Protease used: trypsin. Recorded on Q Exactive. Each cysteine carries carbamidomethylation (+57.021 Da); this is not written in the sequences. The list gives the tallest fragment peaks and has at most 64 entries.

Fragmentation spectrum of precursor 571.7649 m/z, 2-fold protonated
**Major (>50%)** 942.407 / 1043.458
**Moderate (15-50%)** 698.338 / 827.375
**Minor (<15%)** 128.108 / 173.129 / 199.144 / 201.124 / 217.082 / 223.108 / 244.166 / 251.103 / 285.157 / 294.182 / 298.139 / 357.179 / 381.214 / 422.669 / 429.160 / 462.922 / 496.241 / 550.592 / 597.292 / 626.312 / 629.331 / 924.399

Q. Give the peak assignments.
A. 294.18 = y2+, 381.21 = y3+, 496.24 = y4+, 597.29 = y5+, 698.34 = y6+, 827.38 = y7+, 942.41 = y8+, 1043.46 = y9+, 201.12 = b2+, 924.40 = y8-H2O+, 298.14 = b3-H2O+, 173.13 = a2+, 217.08 = internal TD

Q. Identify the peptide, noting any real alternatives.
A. VTDETTDSFK, probability 99%